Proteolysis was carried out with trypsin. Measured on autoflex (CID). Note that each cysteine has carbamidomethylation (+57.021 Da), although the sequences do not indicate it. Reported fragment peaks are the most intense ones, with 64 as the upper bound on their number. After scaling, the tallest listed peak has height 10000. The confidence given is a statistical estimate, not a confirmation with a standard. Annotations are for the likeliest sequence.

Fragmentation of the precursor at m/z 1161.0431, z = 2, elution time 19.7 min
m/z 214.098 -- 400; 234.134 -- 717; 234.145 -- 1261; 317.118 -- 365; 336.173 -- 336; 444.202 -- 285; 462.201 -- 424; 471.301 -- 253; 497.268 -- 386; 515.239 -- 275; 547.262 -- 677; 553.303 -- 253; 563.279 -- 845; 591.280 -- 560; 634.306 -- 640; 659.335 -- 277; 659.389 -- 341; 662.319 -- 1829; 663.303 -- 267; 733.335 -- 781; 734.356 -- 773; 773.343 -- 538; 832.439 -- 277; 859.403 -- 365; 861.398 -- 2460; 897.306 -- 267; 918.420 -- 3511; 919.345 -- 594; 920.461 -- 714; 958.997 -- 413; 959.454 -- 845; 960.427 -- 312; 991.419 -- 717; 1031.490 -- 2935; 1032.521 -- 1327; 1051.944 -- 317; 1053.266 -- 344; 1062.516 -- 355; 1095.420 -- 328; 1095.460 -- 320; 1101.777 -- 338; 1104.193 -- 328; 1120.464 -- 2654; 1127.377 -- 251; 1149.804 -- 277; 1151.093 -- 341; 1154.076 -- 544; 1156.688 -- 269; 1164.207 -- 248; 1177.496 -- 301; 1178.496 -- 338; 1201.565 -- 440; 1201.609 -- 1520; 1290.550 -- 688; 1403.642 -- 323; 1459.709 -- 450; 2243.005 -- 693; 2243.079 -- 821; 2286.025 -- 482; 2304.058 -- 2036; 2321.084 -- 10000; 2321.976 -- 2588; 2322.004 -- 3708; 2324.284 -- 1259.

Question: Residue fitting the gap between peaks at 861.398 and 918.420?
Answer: The observed gap, 57.022, agrees with the residue mass of glycine (G), 57.021.

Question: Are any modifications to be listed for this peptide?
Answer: None.

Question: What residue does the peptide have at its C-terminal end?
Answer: Lysine, i.e. K.

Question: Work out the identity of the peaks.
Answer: 234.145 is y2 +SK, 659.335 is y5 +YYV, 861.398 is y7 +SD, 918.420 is y8 +G, 1031.490 is y9 +L, 1201.609 is y11 +GL, 1459.709 is y13 +EE, 591.280 is b4, 662.319 is b5 +A, 733.335 is b6 +A, 991.419 is b8 +EE, 1120.464 is b9 +E, 1177.496 is b10 +G, 1403.642 is b12 +LL, 563.279 is a4, 2321.084 is precursor, 444.202 is internal AWW, 515.239 is internal AWWA, 1178.496 is b10 iso1

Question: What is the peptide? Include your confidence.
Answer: FAWWAAEEEGLLGSDYYVSK - 99%

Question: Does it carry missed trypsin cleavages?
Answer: The peptide contains none.

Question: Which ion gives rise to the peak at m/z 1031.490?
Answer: mz=1031.490; ion=y9; description=the last 9 residues (LGSDYYVSK), charge 1+

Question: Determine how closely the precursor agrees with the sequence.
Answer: The theoretical value, m/z 1161.0417, yields a relative error of +1.2 ppm.

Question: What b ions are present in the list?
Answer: b4, b5, b6, b8, b9, b10 and b12.